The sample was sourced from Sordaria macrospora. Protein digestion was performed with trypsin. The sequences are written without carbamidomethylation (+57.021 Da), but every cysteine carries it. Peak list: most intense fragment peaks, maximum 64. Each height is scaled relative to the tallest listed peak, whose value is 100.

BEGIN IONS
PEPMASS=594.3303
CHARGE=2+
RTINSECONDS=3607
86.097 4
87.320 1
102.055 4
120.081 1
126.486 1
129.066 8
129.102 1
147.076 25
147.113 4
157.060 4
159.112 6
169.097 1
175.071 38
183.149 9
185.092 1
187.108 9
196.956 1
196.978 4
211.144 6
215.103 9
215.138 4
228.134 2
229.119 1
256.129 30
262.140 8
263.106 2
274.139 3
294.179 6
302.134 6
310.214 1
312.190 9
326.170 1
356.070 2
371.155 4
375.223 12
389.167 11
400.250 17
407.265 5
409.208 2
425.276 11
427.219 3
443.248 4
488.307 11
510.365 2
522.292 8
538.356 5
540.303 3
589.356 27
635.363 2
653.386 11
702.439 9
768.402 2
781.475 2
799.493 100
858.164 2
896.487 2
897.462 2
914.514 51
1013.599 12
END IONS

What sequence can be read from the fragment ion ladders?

For the precursor at m/z 594.3303 in charge state 2+, the neutral mass is 1186.646 Da.

The y ions, taken from the C-terminus, build up from water plus a proton (19.018):
y1 147.113: +128.095 = K
y2 262.140: +115.027 = D
y3 375.223: +113.083 = L/I
y4 488.307: +113.084 = L/I
y5 589.356: +101.049 = T
y6 702.439: +113.083 = L/I
y7 799.493: +97.054 = P
y8 914.514: +115.021 = D
MH+ - last y ion: 273.14 = residues not identified by this step

b series (read from the N-terminus; start 1.007, a proton):
b2 175.071: +174.064 = a mass that would fit S + S
b3 274.139: +99.068 = V
b4 389.167: +115.028 = D

Partial sequence: (174.064 Da)VDPLTLLDK. Any L could be I.

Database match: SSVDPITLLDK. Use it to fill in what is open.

Gap 174.064 -> SS (174.064)
The peptide's calculated mass is 1186.645 Da.

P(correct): 99%
Peak annotations: 147.113 [y1 +K], 262.140 [y2 +D], 375.223 [y3 +L], 488.307 [y4 +L], 589.356 [y5 +T], 702.439 [y6 +I], 799.493 [y7 +P], 400.250 [y7 2+], 914.514 [y8 +D], 175.071 [b2 +SS], 274.139 [b3 +V], 389.167 [b4 +D], 129.102 [y1-H2O], 781.475 [y7-H2O], 157.060 [b2-H2O], 256.129 [b3-H2O], 371.155 [b4-H2O], 147.076 [a2], 159.112 [int. SV-CO], 169.097 [int. SV-H2O], 183.149 [int. PI-CO], 187.108 [int. SV], 211.144 [int. PI], 215.103 [int. VD], 215.138 [int. IT], 229.119 [int. LD], 294.179 [int. PIT-H2O], 302.134 [int. SVD], 312.190 [int. PIT], 326.170 [int. DPI], 425.276 [int. PITL], 427.219 [int. DPIT], 443.248 [int. TLLD], 538.356 [int. PITLL], 653.386 [int. PITLLD], 86.097 [immonium L/I]